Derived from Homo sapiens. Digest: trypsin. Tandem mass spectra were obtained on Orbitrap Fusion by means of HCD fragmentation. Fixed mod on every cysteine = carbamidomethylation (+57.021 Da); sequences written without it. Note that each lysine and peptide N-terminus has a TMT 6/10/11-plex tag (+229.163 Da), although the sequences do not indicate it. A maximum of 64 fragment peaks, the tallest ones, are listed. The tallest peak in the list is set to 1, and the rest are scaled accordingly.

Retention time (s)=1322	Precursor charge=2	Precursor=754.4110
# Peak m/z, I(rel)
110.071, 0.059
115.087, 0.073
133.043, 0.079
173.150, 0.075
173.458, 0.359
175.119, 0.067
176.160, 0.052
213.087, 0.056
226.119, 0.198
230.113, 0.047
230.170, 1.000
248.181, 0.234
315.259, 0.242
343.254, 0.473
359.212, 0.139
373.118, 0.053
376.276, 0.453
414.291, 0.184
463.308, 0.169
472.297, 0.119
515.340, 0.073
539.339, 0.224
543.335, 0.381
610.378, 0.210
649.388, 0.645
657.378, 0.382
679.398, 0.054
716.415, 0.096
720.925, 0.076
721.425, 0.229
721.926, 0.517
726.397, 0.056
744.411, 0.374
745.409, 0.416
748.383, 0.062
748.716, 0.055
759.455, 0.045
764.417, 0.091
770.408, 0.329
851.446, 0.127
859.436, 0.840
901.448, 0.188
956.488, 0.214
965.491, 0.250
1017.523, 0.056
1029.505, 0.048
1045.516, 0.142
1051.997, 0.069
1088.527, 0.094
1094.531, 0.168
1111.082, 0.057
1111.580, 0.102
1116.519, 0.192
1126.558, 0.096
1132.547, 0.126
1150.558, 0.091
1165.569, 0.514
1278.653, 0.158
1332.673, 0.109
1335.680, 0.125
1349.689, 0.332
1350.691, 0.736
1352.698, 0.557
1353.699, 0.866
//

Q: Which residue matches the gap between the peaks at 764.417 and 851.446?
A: The residue mass of serine (S) is 87.032, which matches the gap of 87.029.

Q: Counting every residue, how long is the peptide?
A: It contains 9 residues.

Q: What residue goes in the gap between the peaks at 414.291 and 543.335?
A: Difference 129.044, in line with glutamate (E) (residue mass 129.043).

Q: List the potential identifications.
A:
* LAENSDWSK (prob. 0.99)

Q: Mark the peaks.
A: intact tag = 230.170; a1 = 315.259; b1 = 343.254; y1 = 376.276; b2 = 414.291; y2 = 463.308; a3 = 515.340; b3 = 543.335; y3 = 649.388; b4 = 657.378; a5 = 716.415; b5-H2O = 726.397; b5 = 744.411; prec-H2O++ = 745.409; y4 = 764.417; y5 = 851.446; b6 = 859.436; y6 = 965.491; a7 = 1017.523; b7 = 1045.516; y7 = 1094.531; b8 = 1132.547; y8 = 1165.569

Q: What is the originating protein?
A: Adhesion G-protein coupled receptor G2 (ADGRG2, Q8IZP9), residues 901 to 909.

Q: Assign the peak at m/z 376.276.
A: mz=376.276; ion=y1; description=the last residue (K), charge 1+